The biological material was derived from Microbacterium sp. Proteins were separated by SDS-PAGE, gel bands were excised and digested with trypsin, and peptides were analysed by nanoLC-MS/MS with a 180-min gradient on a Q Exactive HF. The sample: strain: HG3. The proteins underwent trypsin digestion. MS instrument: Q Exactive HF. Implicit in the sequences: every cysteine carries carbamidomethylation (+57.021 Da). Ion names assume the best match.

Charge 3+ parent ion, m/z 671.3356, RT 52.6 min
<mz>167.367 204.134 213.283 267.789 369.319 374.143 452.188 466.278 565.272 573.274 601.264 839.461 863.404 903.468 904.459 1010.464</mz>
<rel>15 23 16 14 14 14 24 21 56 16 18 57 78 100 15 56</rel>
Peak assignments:
m/z 204.134: y2+
m/z 452.188: b4+
m/z 565.272: b5+
m/z 601.264: PM[Oxidation]ENI internal
m/z 839.461: y8-CH4SO+
m/z 863.404: b9+
m/z 903.468: y8+
m/z 1010.464: b10+
Assignment: AHQDLPSGGFVPM[Oxidation]ENIVGK [90%]
PTMs: oxidation on M13 | Chemical formula: C88H138N24O28S | Calculated monoisotopic mass: 2010.9833 Da | Precursor mass error: +0.8 ppm | Backbone bonds with an ion: 6 of 18 | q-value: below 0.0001 | Measured neutral mass: 2010.985 Da